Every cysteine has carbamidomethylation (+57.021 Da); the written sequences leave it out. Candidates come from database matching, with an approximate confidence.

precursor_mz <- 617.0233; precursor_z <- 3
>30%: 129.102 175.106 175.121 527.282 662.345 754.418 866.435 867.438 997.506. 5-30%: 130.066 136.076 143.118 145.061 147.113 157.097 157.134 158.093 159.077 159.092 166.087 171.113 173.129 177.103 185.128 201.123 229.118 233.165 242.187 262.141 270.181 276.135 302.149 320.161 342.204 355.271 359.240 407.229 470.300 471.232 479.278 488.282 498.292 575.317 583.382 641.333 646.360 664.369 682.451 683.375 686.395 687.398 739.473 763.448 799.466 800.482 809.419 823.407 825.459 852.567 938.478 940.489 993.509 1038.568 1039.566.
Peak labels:
175.106 y2 +GV
262.141 y3 +S
527.282 y6 +PPA
754.418 y8 +AR
825.459 y9 +A
940.489 y10 +D
997.506 y11 +G
242.187 b2 +LK
355.271 b3 +L
470.300 b4 +D
583.382 b5 +L
682.451 b6 +V
739.473 b7 +G
852.567 b8 +L
157.097 y2-H2O
270.181 internal LVG
342.204 internal LDL
Putative peptide: LKLDLVGLGDAARPPASGV
Posterior probability: 0.99
Modifications: none
Elemental formula: C82H141N23O25
Calculated mass: 1848.0469 Da
Mass error: +0.6 ppm
Explained intensity: 28%
Bonds covered: 13 of 18
Protein: Cytidine and deoxycytidylate deaminase zinc-binding domain protein (MXAN_4044, Q1D550)
Residues: 132-150
Taxon: Myxococcus xanthus
Stretches of unproven order: L1-K2, A12-R13, P14-A16, G18-V19
Another precursor seems to contribute: IGAVHSVVFAGFSSEALR (3+, m/z 616.33): b2 171.113, y1 175.121, y3 359.240, y4 488.282, y5 575.317, y6 662.345, b8 763.448, y7 809.419, y8 866.435, b11 1038.568

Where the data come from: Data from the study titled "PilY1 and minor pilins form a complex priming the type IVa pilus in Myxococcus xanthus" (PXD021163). The sample comes from Myxococcus xanthus DK 1622. The sample: strain: DK1622 derivative. Digestion enzyme: trypsin. Spectrometer: Q Exactive.